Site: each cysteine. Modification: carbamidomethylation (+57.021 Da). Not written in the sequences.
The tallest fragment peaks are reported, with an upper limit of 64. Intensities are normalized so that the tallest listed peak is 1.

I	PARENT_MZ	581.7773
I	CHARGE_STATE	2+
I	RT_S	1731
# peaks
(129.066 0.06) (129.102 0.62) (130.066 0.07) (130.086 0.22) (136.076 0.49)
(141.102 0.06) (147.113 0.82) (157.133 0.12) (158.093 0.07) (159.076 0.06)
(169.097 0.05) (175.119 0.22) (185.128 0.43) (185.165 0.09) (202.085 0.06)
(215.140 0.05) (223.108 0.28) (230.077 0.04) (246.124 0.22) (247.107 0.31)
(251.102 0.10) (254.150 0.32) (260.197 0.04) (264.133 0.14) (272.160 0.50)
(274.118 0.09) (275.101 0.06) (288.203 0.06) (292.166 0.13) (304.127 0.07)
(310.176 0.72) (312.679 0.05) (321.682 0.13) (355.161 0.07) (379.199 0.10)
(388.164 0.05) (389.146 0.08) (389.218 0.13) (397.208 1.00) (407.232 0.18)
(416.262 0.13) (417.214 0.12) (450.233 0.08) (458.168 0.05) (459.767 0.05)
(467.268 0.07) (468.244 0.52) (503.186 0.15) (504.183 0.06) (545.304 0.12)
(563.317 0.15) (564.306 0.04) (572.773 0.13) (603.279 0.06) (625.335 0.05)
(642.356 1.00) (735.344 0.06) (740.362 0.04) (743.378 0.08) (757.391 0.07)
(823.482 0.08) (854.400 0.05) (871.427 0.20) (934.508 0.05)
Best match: QYNDPEQIR (secure)
Modified residues: none; Chemical formula: C49H75N15O18; Monoisotopic mass: 1161.5415 Da; Backbone bonds with an ion: 7 of 8; Source protein: Transcriptional regulator, TetR/AcrR-family (Rmet_0901, Q1LPY9); Protein positions: 178-186; Organism: Cupriavidus metallidurans; Measured neutral mass: 1161.540 Da
Assigned peaks:
* 136.076 = imm(Y)
* 158.093 = y(1)-NH3
* 175.119 = y(1)
* 264.133 = a(2)
* 274.118 = b(2)-H2O
* 275.101 = b(2)-NH3
* 288.203 = y(2)
* 312.679 = y(5)-H2O++
* 321.682 = y(5)++
* 355.161 = int. PEQ
* 379.199 = y(6)++
* 388.164 = b(3)-H2O
* 389.146 = b(3)-NH3
* 416.262 = y(3)
* 468.244 = int. PEQI
* 503.186 = b(4)-H2O
* 545.304 = y(4)
* 572.773 = precursor-H2O++
* 625.335 = y(5)-NH3
* 642.356 = y(5)
* 740.362 = y(6)-NH3
* 757.391 = y(6)
* 854.400 = y(7)-NH3
* 871.427 = y(7)

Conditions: Biological source: Cupriavidus metallidurans CH34. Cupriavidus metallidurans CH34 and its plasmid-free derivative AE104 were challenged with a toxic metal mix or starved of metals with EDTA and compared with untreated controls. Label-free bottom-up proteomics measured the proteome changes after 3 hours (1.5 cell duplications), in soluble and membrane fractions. Conditions of this sample: medium: Tris-buffered mineral salt medium with sodium gluconate. The enzyme used for digestion was trypsin. Fragment spectra were generated by HCD and measured on Orbitrap Exploris 480.